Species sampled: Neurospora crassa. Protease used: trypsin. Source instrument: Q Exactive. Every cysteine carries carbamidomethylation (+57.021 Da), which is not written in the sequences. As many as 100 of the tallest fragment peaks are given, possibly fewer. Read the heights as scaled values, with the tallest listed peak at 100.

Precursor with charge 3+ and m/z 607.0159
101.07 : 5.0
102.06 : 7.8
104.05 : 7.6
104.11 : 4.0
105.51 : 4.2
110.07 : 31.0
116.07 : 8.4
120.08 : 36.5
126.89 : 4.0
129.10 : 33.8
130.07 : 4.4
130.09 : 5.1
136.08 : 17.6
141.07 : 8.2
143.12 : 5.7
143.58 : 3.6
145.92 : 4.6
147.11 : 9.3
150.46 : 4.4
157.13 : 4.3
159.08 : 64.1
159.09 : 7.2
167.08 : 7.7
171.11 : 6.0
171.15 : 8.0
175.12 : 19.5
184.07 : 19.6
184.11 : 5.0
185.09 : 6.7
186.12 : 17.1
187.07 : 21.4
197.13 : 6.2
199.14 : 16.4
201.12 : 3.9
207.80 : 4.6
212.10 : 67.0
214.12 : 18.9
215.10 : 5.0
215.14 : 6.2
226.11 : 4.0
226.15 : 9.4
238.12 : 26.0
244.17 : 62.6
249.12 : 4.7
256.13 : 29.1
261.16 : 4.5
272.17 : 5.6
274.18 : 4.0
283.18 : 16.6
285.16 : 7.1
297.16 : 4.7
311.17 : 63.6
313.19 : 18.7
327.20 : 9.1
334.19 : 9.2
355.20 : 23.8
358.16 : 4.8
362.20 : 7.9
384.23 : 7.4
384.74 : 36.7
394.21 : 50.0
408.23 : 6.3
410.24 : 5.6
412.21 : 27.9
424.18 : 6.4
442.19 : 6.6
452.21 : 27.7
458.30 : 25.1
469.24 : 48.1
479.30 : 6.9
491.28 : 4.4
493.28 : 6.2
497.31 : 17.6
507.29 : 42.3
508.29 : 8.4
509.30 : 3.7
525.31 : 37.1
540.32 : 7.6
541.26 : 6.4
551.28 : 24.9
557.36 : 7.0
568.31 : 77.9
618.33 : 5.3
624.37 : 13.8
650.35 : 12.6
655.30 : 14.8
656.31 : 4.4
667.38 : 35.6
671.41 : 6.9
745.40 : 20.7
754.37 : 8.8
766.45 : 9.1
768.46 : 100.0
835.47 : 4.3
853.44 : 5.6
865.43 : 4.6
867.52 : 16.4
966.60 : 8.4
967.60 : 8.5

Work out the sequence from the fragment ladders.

At charge 3+, a precursor m/z of 607.0159 gives a neutral mass of 1818.026 Da.

y ions, from the C-terminus, starting at water plus a proton (19.018):
y1 147.11: +128.09 = K
y2 244.17: +97.06 = P
y4 458.30: +214.13 = a gap that may be L/I + T (this step gives no order)
y5 557.36: +99.06 = V
y6 671.41: +114.05 = N
y7 768.46: +97.05 = P
y8 867.52: +99.06 = V
y9 966.60: +99.08 = V
Step from the last y ion to MH+: 852.43 = residues left unassigned

b series read N-terminus first; origin at a proton (1.007):
b? 187.07: +186.06 = a gap that may be W, or A + D, or E + G (this step gives no order)
b? 442.19: +255.12 = residues left unassigned
b? 541.26: +99.07 = V
b? 655.30: +114.04 = N
b? 754.37: +99.07 = V
b? 853.44: +99.07 = V

Result: (186.06 Da)(255.12 Da)VNVVVVPNV(214.13 Da)PK, incomplete where a mass is shown.

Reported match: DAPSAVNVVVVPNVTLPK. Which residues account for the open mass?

DA weighs 186.064, for the gap of 186.06.
PSA weighs 255.122, for the gap of 255.12.
TL weighs 214.132, for the gap of 214.13.
Calculated mass 1818.025 Da; observed 1818.026 Da.

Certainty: 0.99
Interpreted peaks: 129.10 [y1-H2O], 130.09 [y1-NH3], 147.11 [y1], 159.08 [a2], 187.07 [b2], 226.15 [y2-H2O], 244.17 [y2], 256.13 [a3], 285.16 [internal-AVN], 311.17 [internal-VPN], 313.19 [internal-VNV], 327.20 [y6-H2O++], 355.20 [internal-PSAV], 384.74 [y7++], 410.24 [internal-VVPN], 424.18 [b5-H2O], 442.19 [b5], 458.30 [y4], 469.24 [internal-PSAVN], 541.26 [b6], 557.36 [y5], 568.31 [internal-PSAVNV], 655.30 [b7], 671.41 [y6], 754.37 [b8], 768.46 [y7], 853.44 [b9], 867.52 [y8], 966.60 [y9], 967.60 [y9 isotope]